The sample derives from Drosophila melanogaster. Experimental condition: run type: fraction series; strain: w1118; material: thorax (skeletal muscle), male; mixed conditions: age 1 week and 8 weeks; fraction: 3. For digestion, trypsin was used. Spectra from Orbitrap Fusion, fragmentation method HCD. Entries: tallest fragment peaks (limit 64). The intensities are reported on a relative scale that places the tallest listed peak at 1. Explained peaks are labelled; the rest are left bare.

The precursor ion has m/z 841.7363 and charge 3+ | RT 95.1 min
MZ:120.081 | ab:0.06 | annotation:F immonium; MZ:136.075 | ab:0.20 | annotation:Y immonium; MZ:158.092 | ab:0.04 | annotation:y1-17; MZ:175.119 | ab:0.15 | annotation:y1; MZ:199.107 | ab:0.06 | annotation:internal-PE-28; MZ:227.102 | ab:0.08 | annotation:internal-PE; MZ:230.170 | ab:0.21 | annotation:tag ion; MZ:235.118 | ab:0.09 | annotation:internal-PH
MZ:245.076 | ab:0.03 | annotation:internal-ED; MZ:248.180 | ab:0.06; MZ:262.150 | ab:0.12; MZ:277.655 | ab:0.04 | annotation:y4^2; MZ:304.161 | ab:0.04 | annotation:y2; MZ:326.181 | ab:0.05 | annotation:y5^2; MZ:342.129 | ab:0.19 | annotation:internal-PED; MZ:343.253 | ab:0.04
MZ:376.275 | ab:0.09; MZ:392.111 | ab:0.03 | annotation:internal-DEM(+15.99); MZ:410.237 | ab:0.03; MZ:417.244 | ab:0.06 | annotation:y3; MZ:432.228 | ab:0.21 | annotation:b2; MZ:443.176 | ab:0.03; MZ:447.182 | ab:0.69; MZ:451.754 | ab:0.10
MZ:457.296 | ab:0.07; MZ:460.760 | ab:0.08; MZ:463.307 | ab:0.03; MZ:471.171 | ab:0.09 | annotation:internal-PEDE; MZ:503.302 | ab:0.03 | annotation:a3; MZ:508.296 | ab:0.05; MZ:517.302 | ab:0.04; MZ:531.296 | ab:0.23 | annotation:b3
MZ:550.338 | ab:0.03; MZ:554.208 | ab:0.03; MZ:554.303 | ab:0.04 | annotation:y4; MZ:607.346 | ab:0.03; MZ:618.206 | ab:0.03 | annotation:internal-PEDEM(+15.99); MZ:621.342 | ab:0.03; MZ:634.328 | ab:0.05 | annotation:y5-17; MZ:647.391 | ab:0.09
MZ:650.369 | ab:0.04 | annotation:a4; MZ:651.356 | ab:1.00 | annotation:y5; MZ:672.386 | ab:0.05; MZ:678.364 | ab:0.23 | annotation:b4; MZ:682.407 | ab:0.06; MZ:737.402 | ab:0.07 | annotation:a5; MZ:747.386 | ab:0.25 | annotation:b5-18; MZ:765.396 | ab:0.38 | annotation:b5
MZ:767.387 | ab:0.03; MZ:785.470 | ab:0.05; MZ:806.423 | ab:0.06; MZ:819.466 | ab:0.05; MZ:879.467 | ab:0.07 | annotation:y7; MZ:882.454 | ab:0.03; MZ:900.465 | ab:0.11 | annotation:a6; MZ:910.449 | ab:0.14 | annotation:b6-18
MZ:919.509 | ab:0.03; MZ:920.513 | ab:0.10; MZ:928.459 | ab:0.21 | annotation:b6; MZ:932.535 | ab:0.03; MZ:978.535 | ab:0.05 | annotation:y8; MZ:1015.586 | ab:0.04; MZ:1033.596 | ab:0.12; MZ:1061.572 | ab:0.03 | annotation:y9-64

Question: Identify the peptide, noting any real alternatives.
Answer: (+229.16)-SDVFSYPEDEM(+15.99)VLDPHLER
Confidence: firm, 99%
Competing matches: none in contention